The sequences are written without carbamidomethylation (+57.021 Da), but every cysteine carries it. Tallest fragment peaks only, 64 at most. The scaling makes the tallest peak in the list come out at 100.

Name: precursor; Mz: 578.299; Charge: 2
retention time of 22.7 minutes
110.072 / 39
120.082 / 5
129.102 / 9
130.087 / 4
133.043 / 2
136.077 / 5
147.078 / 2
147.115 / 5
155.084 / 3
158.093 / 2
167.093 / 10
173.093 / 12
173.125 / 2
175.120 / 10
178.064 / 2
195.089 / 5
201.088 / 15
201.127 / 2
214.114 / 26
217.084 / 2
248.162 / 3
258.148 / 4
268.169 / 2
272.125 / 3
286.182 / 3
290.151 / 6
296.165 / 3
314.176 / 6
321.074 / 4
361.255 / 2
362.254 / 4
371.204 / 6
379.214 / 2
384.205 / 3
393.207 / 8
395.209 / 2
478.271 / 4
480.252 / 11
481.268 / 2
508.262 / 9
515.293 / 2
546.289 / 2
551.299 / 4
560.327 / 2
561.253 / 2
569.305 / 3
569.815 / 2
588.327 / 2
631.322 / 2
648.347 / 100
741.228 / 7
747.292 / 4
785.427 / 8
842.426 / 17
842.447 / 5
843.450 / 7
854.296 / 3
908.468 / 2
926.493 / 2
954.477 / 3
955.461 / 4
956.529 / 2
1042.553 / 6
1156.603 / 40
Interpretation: [+42.0106]-ASLGHPATFGR [confident]
Mods: acetylation on the N-terminus
Intensity explained: 56%
Backbone bonds with an ion: 9 of 10
Organism: Bos taurus
What each peak is: imm. H (110.072), imm. F (120.082), y1-NH3 (158.093), internal-GH-CO (167.093), a2 (173.093), y1 (175.120), internal-GH (195.089), b2 (201.088), internal-SLG (258.148), b3-H2O (296.165), b3 (314.176), y3 (379.214), y7-H2O 2+ (384.205), y7 2+ (393.207), internal-SLGH (395.209), y4 (480.252), y5 (551.299), y6-NH3 (631.322), y6 (648.347), y8 (842.426), y10 (1042.553)

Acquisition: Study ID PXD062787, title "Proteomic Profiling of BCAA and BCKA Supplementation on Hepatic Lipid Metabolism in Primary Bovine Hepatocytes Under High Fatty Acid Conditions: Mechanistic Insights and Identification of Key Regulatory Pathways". Taxon: Bos taurus. Peptides were generated by digestion with trypsin. Instrument used: Q Exactive.